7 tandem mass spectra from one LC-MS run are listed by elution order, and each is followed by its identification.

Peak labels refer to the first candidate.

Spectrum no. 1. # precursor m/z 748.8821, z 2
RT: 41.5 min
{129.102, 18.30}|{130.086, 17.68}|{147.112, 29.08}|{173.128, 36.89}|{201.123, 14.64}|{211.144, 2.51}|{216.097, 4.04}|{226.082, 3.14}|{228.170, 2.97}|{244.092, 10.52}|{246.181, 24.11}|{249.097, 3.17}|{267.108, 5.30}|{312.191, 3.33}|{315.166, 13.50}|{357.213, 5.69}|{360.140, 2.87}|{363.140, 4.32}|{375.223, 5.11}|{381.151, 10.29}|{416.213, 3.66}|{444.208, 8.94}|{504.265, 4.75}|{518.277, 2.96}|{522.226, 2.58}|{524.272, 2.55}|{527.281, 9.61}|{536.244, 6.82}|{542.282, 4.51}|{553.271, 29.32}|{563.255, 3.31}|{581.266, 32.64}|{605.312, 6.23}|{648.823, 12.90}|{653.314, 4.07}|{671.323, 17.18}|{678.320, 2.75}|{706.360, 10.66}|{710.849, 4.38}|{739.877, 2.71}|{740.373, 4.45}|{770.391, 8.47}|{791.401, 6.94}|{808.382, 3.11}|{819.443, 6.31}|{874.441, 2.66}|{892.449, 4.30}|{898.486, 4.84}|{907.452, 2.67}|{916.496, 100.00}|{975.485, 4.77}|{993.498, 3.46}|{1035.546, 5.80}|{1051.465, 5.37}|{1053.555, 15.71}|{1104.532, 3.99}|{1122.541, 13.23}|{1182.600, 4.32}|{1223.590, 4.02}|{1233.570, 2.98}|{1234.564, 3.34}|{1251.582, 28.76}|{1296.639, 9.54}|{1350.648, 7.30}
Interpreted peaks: 147.112 -> y1 +K; 246.181 -> y2 +V; 375.223 -> y3 +E; 504.265 -> y4 +E; 605.312 -> y5 +T; 706.360 -> y6 +T; 819.443 -> y7 +L; 916.496 -> y8 +P; 1053.555 -> y9 +H; 527.281 -> y9(2+); 1182.600 -> y10 +E; 1296.639 -> y11 +N; 648.823 -> y11(2+); 201.123 -> b2 +SI; 315.166 -> b3 +N; 444.208 -> b4 +E; 581.266 -> b5 +H; 678.320 -> b6 +P; 791.401 -> b7 +L; 892.449 -> b8 +T; 993.498 -> b9 +T; 1122.541 -> b10 +E; 1251.582 -> b11 +E; 1350.648 -> b12 +V; 129.102 -> y1-H2O; 130.086 -> y1-NH3; 228.170 -> y2-H2O; 357.213 -> y3-H2O; 898.486 -> y8-H2O; 1035.546 -> y9-H2O; 518.277 -> y9-H2O(2+); 563.255 -> b5-H2O; 874.441 -> b8-H2O; 975.485 -> b9-H2O; 1104.532 -> b10-H2O; 1233.570 -> b11-H2O; 1234.564 -> b11-NH3; 173.128 -> a2; 416.213 -> a4; 553.271 -> a5; 1223.590 -> a11; 739.877 -> parent-H2O(2+); 740.373 -> parent-NH3(2+); 211.144 -> int. PL; 216.097 -> int. NE-CO; 226.082 -> int. NE-H2O; 244.092 -> int. NE; 249.097 -> int. EH-H2O; 267.108 -> int. EH; 312.191 -> int. PLT; 360.140 -> int. TEE; 363.140 -> int. NEH-H2O; 381.151 -> int. NEH; 542.282 -> int. PLTTE; 671.323 -> int. PLTTEE
First choice: SINEHPLTTEEVK (very strong, 99%)
Calculated monoisotopic mass: 1495.7518 Da
Mass error: -1.5 ppm
Organism: Marchantia polymorpha
Residues the ladder does not order: S1-I2

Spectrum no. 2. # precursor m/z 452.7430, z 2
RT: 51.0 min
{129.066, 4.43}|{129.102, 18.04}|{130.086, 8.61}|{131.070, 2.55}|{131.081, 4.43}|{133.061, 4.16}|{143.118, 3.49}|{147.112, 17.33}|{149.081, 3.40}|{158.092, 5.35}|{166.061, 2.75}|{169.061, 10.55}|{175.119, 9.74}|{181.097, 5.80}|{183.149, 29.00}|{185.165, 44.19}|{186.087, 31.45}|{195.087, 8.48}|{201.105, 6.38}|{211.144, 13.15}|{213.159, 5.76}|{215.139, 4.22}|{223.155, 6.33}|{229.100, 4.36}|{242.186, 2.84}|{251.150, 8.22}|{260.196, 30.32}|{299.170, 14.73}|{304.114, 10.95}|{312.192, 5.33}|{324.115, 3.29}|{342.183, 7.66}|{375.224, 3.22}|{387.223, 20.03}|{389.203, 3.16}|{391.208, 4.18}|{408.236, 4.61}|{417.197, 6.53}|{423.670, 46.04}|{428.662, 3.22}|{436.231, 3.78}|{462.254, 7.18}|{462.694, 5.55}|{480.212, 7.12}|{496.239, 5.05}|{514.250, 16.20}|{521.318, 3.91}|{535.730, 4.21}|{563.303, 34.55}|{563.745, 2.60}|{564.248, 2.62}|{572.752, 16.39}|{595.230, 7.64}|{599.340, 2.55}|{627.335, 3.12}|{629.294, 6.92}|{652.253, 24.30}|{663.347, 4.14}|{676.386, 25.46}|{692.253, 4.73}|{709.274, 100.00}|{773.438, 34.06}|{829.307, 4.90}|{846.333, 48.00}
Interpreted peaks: 147.112 -> y1 +K; 260.196 -> y2 +L; 375.224 -> y3 +D; 462.254 -> y4 +S; 563.303 -> y5 +T; 676.386 -> y6 +I; 773.438 -> y7 +P; 387.223 -> y7(2+); 229.100 -> b2 +MP; 342.183 -> b3 +I; 129.102 -> y1-H2O; 130.086 -> y1-NH3; 242.186 -> y2-H2O; 201.105 -> a2; 304.114 -> int. TSD; 312.192 -> int. PIT; 417.197 -> int. ITSD; 514.250 -> int. PITSD; 627.335 -> int. PITSDL
First choice: MPITSDLK (very strong, 99%)
Calculated monoisotopic mass: 903.4736 Da
Mass error: -2.3 ppm
Organism: Marchantia polymorpha
Residues the ladder does not order: none

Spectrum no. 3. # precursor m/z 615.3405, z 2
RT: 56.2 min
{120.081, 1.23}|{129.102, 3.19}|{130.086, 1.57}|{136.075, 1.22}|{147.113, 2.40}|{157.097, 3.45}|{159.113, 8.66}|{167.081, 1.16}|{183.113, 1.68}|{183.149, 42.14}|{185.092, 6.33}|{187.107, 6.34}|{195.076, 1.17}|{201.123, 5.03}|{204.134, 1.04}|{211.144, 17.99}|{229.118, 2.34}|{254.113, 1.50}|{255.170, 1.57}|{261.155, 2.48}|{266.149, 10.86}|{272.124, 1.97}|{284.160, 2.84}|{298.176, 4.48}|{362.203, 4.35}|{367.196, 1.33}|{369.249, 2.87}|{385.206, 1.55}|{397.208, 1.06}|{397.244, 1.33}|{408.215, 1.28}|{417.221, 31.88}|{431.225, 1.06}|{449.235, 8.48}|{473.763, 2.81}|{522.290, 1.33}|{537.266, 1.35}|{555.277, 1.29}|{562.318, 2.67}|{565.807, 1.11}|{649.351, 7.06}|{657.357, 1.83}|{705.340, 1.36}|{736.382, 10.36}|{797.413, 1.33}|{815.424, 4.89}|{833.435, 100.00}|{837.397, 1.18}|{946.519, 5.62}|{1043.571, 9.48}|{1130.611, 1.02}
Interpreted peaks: 147.113 -> y1 +K; 204.134 -> y2 +G; 261.155 -> y3 +G; 362.203 -> y4 +T; 449.235 -> y5 +S; 562.318 -> y6 +I; 649.351 -> y7 +S; 736.382 -> y8 +S; 833.435 -> y9 +P; 417.221 -> y9(2+); 946.519 -> y10 +L; 473.763 -> y10(2+); 1043.571 -> y11 +P; 522.290 -> y11(2+); 1130.611 -> y12 +S; 565.807 -> y12(2+); 187.107 -> b2 +VS; 284.160 -> b3 +P; 397.244 -> b4 +L; 129.102 -> y1-H2O; 130.086 -> y1-NH3; 431.225 -> y5-H2O; 815.424 -> y9-H2O; 408.215 -> y9-H2O(2+); 266.149 -> b3-H2O; 159.113 -> a2; 369.249 -> a4; 157.097 -> int. SP-CO; 167.081 -> int. SP-H2O; 183.113 -> int. SI-H2O; 183.149 -> int. PL-CO; 185.092 -> int. SP; 201.123 -> int. SI; 211.144 -> int. PL; 254.113 -> int. PSS-H2O; 272.124 -> int. PSS; 298.176 -> int. SPL; 385.206 -> int. LPSS
First choice: VSPLPSSISTGGK (very strong, 99%)
Calculated monoisotopic mass: 1228.6663 Da
Mass error: +0.1 ppm
Organism: Marchantia polymorpha
Residues the ladder does not order: none

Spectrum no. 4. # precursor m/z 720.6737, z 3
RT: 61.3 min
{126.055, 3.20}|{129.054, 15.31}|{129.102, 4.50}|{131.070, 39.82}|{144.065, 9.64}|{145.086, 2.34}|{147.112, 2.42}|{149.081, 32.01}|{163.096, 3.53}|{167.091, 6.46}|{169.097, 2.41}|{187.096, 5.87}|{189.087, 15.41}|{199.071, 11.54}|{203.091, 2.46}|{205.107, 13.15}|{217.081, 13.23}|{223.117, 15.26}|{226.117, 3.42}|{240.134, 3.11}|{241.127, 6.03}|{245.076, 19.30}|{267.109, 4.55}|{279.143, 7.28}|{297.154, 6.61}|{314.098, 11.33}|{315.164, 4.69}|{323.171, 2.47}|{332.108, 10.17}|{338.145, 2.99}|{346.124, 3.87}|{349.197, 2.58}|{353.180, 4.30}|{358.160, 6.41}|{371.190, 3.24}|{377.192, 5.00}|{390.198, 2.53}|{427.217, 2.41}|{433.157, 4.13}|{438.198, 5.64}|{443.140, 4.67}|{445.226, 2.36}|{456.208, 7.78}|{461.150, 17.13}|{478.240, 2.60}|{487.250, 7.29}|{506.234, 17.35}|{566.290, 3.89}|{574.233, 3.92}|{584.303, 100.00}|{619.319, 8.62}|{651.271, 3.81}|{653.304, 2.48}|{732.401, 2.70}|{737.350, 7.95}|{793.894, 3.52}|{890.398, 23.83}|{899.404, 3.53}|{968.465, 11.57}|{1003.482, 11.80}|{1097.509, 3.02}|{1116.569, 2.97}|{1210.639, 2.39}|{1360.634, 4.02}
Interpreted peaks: 147.112 -> y1 +K; 390.198 -> y3 +QD; 487.250 -> y4 +P; 584.303 -> y5 +P; 968.465 -> y9; 1097.509 -> y10 +E; 653.304 -> y12(2+) +AH; 737.350 -> y14(2+) +PA; 793.894 -> y15(2+) +L; 217.081 -> b2 +DT; 332.108 -> b3 +D; 461.150 -> b4 +E; 574.233 -> b5 +I; 129.102 -> y1-H2O; 566.290 -> y5-H2O; 199.071 -> b2-H2O; 314.098 -> b3-H2O; 443.140 -> b4-H2O; 189.087 -> a2; 433.157 -> a4; 169.097 -> int. PA; 226.117 -> int. PQ; 240.134 -> int. PAA; 245.076 -> int. DE; 267.109 -> int. HE; 323.171 -> int. PPQ; 338.145 -> int. AHE; 346.124 -> int. TDE; 358.160 -> int. DEI; 377.192 -> int. PAAH; 438.198 -> int. DPPQ; 506.234 -> int. PAAHE
First choice: DTDEILPAAHEPTADPPQDK (very strong, 99%)
Calculated monoisotopic mass: 2159.0019 Da
Mass error: -1.2 ppm
Organism: Marchantia polymorpha
Residues the ladder does not order: D1-T2, P7-A8, A9-H10, P12-D15, Q18-D19

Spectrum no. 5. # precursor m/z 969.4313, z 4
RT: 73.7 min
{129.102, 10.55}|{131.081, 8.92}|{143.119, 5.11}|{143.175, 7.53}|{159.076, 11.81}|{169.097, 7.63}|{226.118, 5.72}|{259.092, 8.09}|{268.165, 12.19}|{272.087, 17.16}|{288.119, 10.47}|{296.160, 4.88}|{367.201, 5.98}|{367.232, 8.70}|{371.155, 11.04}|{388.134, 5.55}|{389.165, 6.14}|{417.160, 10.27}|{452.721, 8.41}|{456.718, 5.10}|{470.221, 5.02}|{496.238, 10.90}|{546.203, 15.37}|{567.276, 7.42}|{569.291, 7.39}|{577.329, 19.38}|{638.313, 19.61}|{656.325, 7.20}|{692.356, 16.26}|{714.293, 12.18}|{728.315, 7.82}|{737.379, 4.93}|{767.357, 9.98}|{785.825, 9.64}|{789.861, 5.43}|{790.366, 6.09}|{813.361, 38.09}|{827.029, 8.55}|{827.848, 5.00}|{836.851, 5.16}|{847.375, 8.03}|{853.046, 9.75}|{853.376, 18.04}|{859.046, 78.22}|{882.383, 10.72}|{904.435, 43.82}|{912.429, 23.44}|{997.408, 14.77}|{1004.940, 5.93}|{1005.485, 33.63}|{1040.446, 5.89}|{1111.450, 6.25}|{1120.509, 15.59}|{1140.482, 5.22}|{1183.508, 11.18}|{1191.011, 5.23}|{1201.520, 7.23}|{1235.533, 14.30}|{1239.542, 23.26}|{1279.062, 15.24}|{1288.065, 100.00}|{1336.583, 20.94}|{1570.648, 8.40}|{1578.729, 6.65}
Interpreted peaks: 577.329 -> y5; 692.356 -> y6 +D; 904.435 -> y8 +PD; 452.721 -> y8(2+); 1005.485 -> y9 +T; 1120.509 -> y10 +D; 1235.533 -> y11 +D; 1336.583 -> y12 +T; 1578.729 -> y14 +NK; 789.861 -> y14(2+); 847.375 -> y15(2+) +D; 1004.940 -> y18(2+) +AED; 1040.446 -> y19(2+) +A; 1140.482 -> y21(2+) +AE; 1191.011 -> y22(2+) +T; 1239.542 -> y23(2+) +P; 1288.065 -> y24(2+) +P; 859.046 -> y24(3+); 159.076 -> b2 +SA; 288.119 -> b3 +E; 417.160 -> b4 +E; 546.203 -> b5 +E; 714.293 -> b7 +PA; 813.361 -> b8 +V; 912.429 -> b9 +V; 1201.520 -> b12 +SDS; 1279.062 -> y24-H2O(2+); 1183.508 -> b12-H2O; 131.081 -> a2; 389.165 -> a4; 169.097 -> int. PA; 259.092 -> int. EE; 268.165 -> int. PAV; 296.160 -> int. PPT; 367.232 -> int. PAVV; 388.134 -> int. EEE; 470.221 -> int. PTAEA; 496.238 -> int. PPTAE; 567.276 -> int. PPTAEA; 569.291 -> int. PAVVSD; 790.366 -> y14(2+) 13C
First choice: SAEEEPAVVSDSVPPTAEAAEDDNKTDDTPDDTTLSR (very strong, 99%)
Calculated monoisotopic mass: 3873.7036 Da
Mass error: -1.9 ppm
Organism: Marchantia polymorpha
Residues the ladder does not order: S1-A2, P6-A7, S10-S12, A17-E18, A20-D22, N24-K25, P30-D31, T33-R37

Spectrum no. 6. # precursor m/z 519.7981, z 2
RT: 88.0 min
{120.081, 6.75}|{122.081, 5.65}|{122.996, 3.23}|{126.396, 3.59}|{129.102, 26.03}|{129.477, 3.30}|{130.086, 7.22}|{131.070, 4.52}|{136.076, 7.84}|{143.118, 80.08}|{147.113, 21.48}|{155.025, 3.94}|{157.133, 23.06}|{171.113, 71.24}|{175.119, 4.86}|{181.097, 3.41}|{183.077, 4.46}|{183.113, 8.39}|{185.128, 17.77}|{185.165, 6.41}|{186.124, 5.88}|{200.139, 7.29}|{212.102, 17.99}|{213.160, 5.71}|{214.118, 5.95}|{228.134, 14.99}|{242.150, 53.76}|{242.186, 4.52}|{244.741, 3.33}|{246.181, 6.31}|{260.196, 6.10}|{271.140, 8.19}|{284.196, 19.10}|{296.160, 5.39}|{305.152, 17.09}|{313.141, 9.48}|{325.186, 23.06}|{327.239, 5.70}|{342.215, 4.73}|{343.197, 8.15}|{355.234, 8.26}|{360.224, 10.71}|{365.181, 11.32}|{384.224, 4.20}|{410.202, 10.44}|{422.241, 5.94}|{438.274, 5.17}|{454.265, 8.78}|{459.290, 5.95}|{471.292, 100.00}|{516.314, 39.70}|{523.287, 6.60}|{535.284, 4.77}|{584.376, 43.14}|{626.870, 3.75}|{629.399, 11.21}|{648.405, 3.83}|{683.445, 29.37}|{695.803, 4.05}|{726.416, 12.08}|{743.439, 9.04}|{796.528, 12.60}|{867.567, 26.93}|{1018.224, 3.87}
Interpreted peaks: 147.113 -> y1 +K; 246.181 -> y2 +V; 360.224 -> y3 +N; 459.290 -> y4 +V; 516.314 -> y5 +G; 629.399 -> y6 +L; 743.439 -> y7 +N; 183.077 -> b2 +[Gln->pyro-Glu]-QA; 296.160 -> b3 +L; 410.202 -> b4 +N; 523.287 -> b5 +L; 129.102 -> y1-H2O; 130.086 -> y1-NH3; 342.215 -> y3-H2O; 343.197 -> y3-NH3; 726.416 -> y7-NH3
First choice: [Gln->pyro-Glu]-QALNLGVNVK (very strong, 99%)
Calculated monoisotopic mass: 1037.5869 Da
Mass error: -5.1 ppm
Residues the ladder does not order: Q1-A2
Likely also present: AVALVLPNLK/2 at m/z 519.34, with 171.113 -> b2; 242.150 -> b3; 260.196 -> y2; 355.234 -> b4; 471.292 -> y4; 584.376 -> y5; 683.445 -> y6; 796.528 -> y7; 867.567 -> y8

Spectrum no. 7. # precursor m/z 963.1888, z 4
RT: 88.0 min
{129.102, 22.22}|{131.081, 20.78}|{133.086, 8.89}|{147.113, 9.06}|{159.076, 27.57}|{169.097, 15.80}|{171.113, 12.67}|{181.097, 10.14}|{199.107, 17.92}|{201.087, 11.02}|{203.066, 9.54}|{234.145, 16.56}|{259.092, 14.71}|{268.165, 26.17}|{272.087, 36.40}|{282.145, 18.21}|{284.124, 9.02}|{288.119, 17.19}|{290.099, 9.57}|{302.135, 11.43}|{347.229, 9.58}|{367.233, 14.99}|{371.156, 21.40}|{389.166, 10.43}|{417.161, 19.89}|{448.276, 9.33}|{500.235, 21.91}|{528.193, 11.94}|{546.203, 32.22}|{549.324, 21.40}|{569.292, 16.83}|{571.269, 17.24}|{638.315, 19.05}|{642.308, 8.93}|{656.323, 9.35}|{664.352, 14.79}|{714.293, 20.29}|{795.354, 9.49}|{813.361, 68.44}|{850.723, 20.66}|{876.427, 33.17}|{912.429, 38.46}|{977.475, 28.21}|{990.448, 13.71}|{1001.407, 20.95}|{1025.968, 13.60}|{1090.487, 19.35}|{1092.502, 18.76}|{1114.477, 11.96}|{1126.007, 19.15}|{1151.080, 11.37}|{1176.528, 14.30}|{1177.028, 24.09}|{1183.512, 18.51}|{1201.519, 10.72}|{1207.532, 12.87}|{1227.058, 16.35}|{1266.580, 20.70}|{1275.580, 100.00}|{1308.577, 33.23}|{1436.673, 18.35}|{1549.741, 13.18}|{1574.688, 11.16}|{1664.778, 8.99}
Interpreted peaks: 147.113 -> y1 +K; 234.145 -> y2 +S; 347.229 -> y3 +L; 448.276 -> y4 +T; 549.324 -> y5 +T; 664.352 -> y6 +D; 876.427 -> y8 +PD; 977.475 -> y9 +T; 1092.502 -> y10 +D; 1207.532 -> y11 +D; 1308.577 -> y12 +T; 1436.673 -> y13 +K; 1664.778 -> y15 +DI; 990.448 -> y18(2+) +AED; 1025.968 -> y19(2+) +A; 1090.487 -> y20(2+) +E; 1126.007 -> y21(2+) +A; 1176.528 -> y22(2+) +T; 1227.058 -> y23(2+) +T; 1275.580 -> y24(2+) +P; 850.723 -> y24(3+); 159.076 -> b2 +SA; 288.119 -> b3 +E; 417.161 -> b4 +E; 546.203 -> b5 +E; 714.293 -> b7 +PA; 813.361 -> b8 +V; 912.429 -> b9 +V; 1201.519 -> b12 +SDS; 129.102 -> y1-H2O; 1266.580 -> y24-H2O(2+); 528.193 -> b5-H2O; 795.354 -> b8-H2O; 1183.512 -> b12-H2O; 131.081 -> a2; 389.166 -> a4; 169.097 -> int. PA; 171.113 -> int. AV; 181.097 -> int. PT-H2O; 199.107 -> int. PT; 201.087 -> int. AE; 203.066 -> int. SD; 259.092 -> int. EE; 268.165 -> int. PAV; 272.087 -> int. SDS-H2O; 284.124 -> int. VSD-H2O; 290.099 -> int. SDS; 302.135 -> int. VSD; 367.233 -> int. PAVV; 500.235 -> int. PTTAE; 569.292 -> int. PAVVSD; 571.269 -> int. PTTAEA; 1177.028 -> y22(2+) 13C
First choice: SAEEEPAVVSDSVPTTAEAAEDDIKTDDTPDDTTLSK (very strong, 99%)
Calculated monoisotopic mass: 3848.7335 Da
Mass error: -1.9 ppm
Organism: Marchantia polymorpha
Residues the ladder does not order: S1-A2, P6-A7, S10-S12, A20-D22, D23-I24, P30-D31

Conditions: Origin (species): Marchantia polymorpha. Proteins were cut into peptides with trypsin. Data were collected with HCD fragmentation on Orbitrap Exploris 480.